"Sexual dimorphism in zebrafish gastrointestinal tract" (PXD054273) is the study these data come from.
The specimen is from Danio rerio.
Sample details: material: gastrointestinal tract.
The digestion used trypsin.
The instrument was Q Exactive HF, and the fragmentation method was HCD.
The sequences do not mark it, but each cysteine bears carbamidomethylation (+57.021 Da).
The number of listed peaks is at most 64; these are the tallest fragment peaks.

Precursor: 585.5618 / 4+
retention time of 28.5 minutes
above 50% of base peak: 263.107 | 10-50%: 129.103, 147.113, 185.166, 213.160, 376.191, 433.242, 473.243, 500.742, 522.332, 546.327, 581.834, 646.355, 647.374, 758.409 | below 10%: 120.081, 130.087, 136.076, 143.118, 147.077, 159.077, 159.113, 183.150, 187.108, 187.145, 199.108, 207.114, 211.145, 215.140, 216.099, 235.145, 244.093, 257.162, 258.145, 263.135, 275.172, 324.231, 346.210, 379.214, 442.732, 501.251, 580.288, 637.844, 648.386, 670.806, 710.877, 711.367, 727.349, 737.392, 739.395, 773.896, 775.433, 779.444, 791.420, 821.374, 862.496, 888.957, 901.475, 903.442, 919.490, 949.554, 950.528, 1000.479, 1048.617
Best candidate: VLVGKHDLSVNEEGSQTISAQK, 0.99
Modified residues: none
Chemical formula: C99H167N29O36
Monoisotopic mass: 2338.2129 Da
Intensity explained: 56%
Backbone bonds with an ion: 14 of 21
Species: Danio rerio
Order not fixed by the main ion series: V1-L2, V3-S9
Peak identities: y4 433.242, a2 185.166, y6 647.374, b2 213.160, y5 546.327, b12++ 646.355, y1-H2O 129.103, y1 147.113, y7-NH3 758.409, b11++ 581.834, b14++ 739.395, y9 919.490, y9-H2O 901.475, y3 346.210, y7 775.433, y2-NH3 258.145, internal-NE 244.093, y7-H2O++ 379.214, b10 1048.617, y2 275.172, internal-TI-CO 187.145, internal-TI 215.140, internal-SA 159.077, b13++ 710.877, b15-H2O++ 773.896, internal-SQ 216.099, y1-NH3 130.087, internal-SV-CO 159.113, y2-H2O 257.162, internal-SV 187.108, b9 949.554, b12-NH3++ 637.844, y11-H2O++ 580.288